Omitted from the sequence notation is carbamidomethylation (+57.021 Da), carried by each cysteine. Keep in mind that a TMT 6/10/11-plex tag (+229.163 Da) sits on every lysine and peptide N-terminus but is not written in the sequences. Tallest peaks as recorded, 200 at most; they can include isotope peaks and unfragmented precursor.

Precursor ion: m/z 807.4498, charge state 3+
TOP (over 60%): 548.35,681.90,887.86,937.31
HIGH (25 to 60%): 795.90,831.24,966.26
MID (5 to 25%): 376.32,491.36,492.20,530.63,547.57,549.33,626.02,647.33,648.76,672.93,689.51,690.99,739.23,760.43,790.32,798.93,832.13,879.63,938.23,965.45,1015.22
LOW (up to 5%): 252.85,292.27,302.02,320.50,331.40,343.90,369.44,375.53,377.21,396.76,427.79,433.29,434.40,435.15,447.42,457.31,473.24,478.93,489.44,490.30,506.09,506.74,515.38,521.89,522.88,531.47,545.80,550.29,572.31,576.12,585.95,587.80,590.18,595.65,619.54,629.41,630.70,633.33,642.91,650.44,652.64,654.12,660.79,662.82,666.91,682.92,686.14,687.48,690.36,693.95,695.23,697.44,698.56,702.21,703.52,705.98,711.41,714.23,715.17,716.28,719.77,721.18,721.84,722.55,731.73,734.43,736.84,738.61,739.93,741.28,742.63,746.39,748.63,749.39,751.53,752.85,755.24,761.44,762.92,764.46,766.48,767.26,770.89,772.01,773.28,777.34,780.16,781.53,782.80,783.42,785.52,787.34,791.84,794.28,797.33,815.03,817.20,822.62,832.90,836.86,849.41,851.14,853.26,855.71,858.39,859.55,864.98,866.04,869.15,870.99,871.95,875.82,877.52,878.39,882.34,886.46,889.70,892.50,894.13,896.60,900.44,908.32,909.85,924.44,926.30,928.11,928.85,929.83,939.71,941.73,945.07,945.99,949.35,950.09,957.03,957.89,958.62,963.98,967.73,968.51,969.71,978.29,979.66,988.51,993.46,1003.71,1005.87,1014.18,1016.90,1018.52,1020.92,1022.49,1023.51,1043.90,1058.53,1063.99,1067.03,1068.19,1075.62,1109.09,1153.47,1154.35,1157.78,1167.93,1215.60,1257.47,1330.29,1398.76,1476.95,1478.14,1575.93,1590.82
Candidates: {"DLEEYSPSNLVIALVGN[Deamidated]K": "99%"}
Mods: deamidation on N17
Chemical formula: C103[13C]8H180N22[15N]2O35
Monoisotopic mass: 2419.3252 Da
Error: +1.0 ppm
Share of listed intensity explained: 51%
Bond coverage: 8 of 17
Taxon: Paratrimastix pyriformis
Neutral mass: 2419.328 Da
Peak assignments:
376.32,y1
491.36,y2
548.35,y3
647.33,y4
760.43,y5
689.51,b10 2+
739.23,b11 2+
795.90,b12 2+
887.86,b14 2+
937.31,b15 2+
965.45,b16 2+
1014.18,b17-H2O 2+
831.24,b13 2+ or y6
377.21,y1 isotope
492.20,y2 isotope
549.33,y3 isotope
761.44,y5 isotope

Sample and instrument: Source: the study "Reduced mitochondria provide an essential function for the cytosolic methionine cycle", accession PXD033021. Sample: Paratrimastix pyriformis. Experimental condition: material: cells; tmt channels: differential centrifugation subcellular fractions (LOPIT). The proteins were cleaved with trypsin. The fragmentation method was CID, and the measurements were made on Orbitrap Fusion. MS2 resolution: low (0.5 m/z tolerance).